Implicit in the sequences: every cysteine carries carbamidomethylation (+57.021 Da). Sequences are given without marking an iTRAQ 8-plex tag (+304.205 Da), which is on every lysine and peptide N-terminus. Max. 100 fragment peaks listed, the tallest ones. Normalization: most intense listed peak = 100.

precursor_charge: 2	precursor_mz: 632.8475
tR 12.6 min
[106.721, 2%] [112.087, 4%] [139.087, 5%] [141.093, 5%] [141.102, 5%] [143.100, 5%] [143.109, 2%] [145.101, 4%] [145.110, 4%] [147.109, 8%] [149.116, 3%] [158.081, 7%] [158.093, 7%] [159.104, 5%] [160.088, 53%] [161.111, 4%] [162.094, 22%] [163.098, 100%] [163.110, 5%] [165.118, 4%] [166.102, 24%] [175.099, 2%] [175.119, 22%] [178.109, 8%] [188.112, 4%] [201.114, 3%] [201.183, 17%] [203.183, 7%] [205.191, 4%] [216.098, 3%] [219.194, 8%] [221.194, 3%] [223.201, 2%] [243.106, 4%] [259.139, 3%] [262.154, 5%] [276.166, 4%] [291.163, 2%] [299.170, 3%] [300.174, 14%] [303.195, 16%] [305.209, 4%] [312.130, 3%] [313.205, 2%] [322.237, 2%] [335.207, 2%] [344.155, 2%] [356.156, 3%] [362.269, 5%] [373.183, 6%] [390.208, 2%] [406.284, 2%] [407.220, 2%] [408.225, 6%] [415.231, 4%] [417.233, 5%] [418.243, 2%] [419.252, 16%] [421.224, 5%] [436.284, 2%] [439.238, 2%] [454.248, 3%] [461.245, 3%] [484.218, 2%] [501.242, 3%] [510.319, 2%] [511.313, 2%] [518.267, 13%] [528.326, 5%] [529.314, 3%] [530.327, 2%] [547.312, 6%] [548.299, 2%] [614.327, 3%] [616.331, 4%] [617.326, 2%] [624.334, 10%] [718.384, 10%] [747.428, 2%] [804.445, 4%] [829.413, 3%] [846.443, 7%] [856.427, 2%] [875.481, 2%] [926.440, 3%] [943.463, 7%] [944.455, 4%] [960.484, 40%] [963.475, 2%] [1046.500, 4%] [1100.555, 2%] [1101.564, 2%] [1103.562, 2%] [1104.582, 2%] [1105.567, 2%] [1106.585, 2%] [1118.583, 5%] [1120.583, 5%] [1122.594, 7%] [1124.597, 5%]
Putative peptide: NQSIGANTR
Est. probability: 0.99
Other possibilities: none close
Elemental formula: C44[13C]7H89N18[15N]O18
Mass error: -2.7 ppm
Intensity explained: 21%
Protein match: Elongation factor EF-G (fus, B0JHL1)
Protein positions: 2-10
Species: Microcystis aeruginosa
Precursor neutral mass: 1263.680 Da
Order not fixed by the main ion series: S3-I4
Explained peaks:
ion	m/z
immonium R-17	112.087
y1-17	158.093
y1	175.119
y2-17	259.139
y2	276.166
whole tag	305.209
y3-17	373.183
y3	390.208
b1	419.252
y4	461.245
y5-17	501.242
y5	518.267
b2	547.312
y6-17	614.327
b3-18	616.331
b3-17	617.326
precursor-17^2	624.334
y7	718.384
b4	747.428
b5	804.445
y8-17	829.413
y8	846.443
b6	875.481

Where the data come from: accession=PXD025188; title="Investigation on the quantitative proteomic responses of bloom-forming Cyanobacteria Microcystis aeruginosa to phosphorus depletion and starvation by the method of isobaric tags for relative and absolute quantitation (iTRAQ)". Origin (species): Microcystis aeruginosa. Sample details: strain: FACHB-905; material: cells; medium: BG-11 with varied phosphorus; time: 7 days; mixed conditions: phosphorus 5.4 mg/L (2 replicates), 0.054 mg/L (3 replicates), 0 mg/L (3 replicates); fraction: SCX fraction 7. Protease used: trypsin. Fragmentation by HCD; spectra measured on Q Exactive HF.